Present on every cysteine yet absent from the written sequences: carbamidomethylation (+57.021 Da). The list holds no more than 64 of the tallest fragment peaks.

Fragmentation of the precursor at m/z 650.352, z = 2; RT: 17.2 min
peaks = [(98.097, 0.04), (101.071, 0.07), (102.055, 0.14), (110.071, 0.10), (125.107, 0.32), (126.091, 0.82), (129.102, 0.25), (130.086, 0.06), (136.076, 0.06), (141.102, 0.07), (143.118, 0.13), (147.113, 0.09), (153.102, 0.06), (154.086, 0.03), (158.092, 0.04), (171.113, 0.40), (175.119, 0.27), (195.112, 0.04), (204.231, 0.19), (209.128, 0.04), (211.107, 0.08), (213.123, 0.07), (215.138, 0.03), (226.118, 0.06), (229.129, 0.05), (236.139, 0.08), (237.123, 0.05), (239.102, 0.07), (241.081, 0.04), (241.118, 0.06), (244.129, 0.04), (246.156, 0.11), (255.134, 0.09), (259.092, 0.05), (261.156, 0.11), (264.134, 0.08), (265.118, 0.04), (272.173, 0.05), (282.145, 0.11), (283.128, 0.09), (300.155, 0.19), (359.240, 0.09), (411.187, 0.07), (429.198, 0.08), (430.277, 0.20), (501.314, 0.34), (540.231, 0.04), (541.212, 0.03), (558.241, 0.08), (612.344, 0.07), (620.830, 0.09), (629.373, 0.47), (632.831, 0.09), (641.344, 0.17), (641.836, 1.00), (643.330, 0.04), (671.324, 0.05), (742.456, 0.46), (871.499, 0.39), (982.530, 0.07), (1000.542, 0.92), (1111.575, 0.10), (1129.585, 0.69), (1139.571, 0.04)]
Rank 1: [Acetyl]-KEEELQAALAR (confidence 0.95)
Modifications: acetylation on the N-terminus; Molecular formula: C55H94N16O20; Monoisotopic mass: 1298.6830 Da; Backbone bonds with an ion: 10 of 10; Precursor neutral mass: 1298.689 Da; Stretches of unproven order: none
Fragment assignments:
175.119  y1
246.156  y2
359.240  y3
430.277  y4
501.314  y5
629.373  y6
742.456  y7
871.499  y8
1000.542  y9
1129.585  y10
171.113  b1
300.155  b2
429.198  b3
558.241  b4
671.324  b5
158.092  y1-NH3
229.129  y2-NH3
612.344  y6-NH3
982.530  y9-H2O
1111.575  y10-H2O
282.145  b2-H2O
283.128  b2-NH3
411.187  b3-H2O
540.231  b4-H2O
541.212  b4-NH3
143.118  a1
643.330  a5
641.344  precursor-H2O++
641.836  precursor-NH3++
241.081  internal-EE-H2O
259.092  internal-EE
101.071  imm Q
102.055  imm E

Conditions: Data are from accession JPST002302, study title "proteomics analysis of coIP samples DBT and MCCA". The sample originates from Mus musculus. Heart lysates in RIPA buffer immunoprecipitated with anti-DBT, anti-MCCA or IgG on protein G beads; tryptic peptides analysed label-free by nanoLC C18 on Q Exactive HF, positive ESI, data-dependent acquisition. Conditions of this sample: treatment: IgG control pull-down. Proteolysis was carried out with trypsin. Fragmentation mode: HCD.